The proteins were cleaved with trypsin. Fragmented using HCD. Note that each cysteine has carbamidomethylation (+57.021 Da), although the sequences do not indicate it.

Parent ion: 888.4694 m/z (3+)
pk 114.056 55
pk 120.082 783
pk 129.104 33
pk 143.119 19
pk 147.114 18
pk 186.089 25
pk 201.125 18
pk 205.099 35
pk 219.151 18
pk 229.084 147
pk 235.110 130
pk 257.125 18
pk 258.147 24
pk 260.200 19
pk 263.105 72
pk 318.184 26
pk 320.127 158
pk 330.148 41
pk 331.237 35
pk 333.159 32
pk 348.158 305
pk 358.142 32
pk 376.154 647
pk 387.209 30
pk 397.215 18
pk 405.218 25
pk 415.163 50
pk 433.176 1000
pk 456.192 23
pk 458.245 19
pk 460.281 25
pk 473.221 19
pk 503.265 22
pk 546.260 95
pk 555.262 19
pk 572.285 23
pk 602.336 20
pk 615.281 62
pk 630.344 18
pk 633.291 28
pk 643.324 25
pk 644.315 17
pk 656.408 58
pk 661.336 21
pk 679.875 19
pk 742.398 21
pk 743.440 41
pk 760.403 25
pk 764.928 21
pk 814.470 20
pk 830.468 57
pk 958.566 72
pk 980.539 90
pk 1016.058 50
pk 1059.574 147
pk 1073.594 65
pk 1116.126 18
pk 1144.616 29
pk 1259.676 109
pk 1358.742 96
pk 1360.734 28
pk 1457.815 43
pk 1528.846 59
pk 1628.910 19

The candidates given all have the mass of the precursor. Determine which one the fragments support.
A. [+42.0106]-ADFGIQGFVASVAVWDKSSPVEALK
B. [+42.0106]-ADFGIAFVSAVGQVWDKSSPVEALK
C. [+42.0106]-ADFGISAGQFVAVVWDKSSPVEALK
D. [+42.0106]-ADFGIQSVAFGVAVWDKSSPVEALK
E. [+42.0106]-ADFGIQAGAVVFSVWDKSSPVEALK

C, i.e. [+42.0106]-ADFGISAGQFVAVVWDKSSPVEALK.

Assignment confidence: 99%
Peak assignments:
433.18 → b4
120.08 → imm(F)
376.15 → b3
348.16 → a3
320.13 → DFG internal
1059.57 → y20(2+)
229.08 → b2
235.11 → DF-28 internal
1259.68 → y11
1358.74 → y12
546.26 → b5
980.54 → y18(2+)
958.57 → y9
263.11 → DF internal
1073.59 → y10
615.28 → b6-18
1528.85 → y14
656.41 → y6
830.47 → y8
114.06 → b1
415.16 → b4-18
1016.06 → y19(2+)
1457.82 → y13
743.44 → y7
205.10 → FG internal
331.24 → y3
129.10 → y1-18
358.14 → b3-18
333.16 → GQF internal
633.29 → b6
318.18 → FGI internal
186.09 → GQ internal
460.28 → y4
405.22 → FGIS internal
258.15 → GIS internal
764.93 → y14(2+)
814.47 → y15(2+)
679.88 → y12(2+)
260.20 → y2
257.13 → AGQ internal
1116.13 → y21(2+)
147.11 → y1
201.13 → IS internal
630.34 → y11(2+)